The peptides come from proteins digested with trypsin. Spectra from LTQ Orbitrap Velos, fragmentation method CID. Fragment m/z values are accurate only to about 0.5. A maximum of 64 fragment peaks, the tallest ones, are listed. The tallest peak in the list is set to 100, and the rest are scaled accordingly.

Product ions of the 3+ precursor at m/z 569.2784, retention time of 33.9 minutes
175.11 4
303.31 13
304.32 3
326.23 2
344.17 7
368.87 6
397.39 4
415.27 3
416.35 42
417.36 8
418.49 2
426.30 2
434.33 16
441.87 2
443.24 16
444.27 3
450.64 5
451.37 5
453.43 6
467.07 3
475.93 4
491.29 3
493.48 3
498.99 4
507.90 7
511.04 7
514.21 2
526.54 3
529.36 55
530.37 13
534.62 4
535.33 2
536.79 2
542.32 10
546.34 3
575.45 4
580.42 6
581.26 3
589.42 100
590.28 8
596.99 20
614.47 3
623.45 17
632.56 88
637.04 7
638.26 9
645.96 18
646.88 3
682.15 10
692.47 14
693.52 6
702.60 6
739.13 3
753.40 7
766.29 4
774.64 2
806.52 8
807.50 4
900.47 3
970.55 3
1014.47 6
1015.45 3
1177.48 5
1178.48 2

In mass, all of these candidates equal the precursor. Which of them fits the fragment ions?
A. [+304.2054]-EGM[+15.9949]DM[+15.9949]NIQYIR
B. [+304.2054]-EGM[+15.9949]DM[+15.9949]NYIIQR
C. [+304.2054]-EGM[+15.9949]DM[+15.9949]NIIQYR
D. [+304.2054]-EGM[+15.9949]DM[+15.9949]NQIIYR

Best fit: B

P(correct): 0.99
Matched peaks:
ion	m/z
y1	175.11
y2	303.31
y3	416.35
y3 isotope	417.36
b1	434.33
b2	491.29
b6^2+	507.90
y4	529.36
y4 isotope	530.37
b7^2+	589.42
b3	638.26
b8^2+	645.96
y5	692.47
b4	753.40
y6	806.52
y6 isotope	807.50
b5	900.47
b6	1014.47
b6 isotope	1015.45
b7	1177.48
b7 isotope	1178.48